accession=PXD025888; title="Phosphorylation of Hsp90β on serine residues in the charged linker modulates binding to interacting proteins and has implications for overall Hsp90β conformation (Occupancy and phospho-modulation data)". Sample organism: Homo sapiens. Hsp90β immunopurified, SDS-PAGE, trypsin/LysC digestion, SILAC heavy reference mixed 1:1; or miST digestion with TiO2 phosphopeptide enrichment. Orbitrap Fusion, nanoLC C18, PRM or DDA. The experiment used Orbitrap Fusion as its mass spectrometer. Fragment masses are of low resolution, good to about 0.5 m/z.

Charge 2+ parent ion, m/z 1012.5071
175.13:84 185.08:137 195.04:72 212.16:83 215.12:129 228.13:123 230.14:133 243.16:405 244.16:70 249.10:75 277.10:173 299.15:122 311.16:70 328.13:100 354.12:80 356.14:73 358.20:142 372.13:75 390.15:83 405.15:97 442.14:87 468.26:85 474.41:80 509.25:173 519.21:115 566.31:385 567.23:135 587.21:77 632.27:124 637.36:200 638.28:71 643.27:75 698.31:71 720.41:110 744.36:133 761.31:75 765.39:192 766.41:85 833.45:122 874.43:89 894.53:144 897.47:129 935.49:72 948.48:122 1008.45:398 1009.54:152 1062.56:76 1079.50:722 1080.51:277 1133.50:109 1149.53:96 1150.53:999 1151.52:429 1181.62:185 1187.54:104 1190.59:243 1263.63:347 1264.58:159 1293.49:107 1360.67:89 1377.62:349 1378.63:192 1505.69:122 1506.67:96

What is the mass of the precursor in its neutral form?
2023.000 Da, found by subtracting 1.00728 from the m/z and multiplying the difference by 2.

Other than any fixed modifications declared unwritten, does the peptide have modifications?
Yep: a heavy SILAC label on R18.

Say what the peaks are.
185.08 → y1 +R(+10.01)
299.15 → y2 +N
509.25 → y4 +PI
566.31 → y5 +G
637.36 → y6 +A
765.39 → y7 +Q
894.53 → y8 +E
1008.45 → y9 +N
1079.50 → y10 +A
1150.53 → y11 +A
1263.63 → y12 +L
632.27 → y12(2+)
1377.62 → y13 +N
1505.69 → y14 +Q
243.16 → b2 +IE
390.15 → b3 +F
519.21 → b4 +E
761.31 → b6 +QN
874.43 → b7 +L
1062.56 → y10-NH3
1133.50 → y11-NH3
1360.67 → y13-NH3
372.13 → b3-H2O
215.12 → a2
744.36 → b6-NH3 or y14-H2O(2+)
567.23 → y5 M+1
638.28 → y6 M+1
766.41 → y7 M+1
1009.54 → y9 M+1
1080.51 → y10 M+1
1151.52 → y11 M+1
1264.58 → y12 M+1
1378.63 → y13 M+1
1506.67 → y14 M+1

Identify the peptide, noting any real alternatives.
{"IEFEQNLAANEQAGPINR(+10.01)": "99%"}

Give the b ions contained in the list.
b2, b3, b4, b6 and b7.

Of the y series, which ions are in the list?
y1, y2, y4, y5, y6, y7, y8, y9, y10, y11, y12, y13 and y14.

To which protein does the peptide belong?
E3 ubiquitin-protein ligase BRE1B (RNF40, O75150), residues 464 to 481.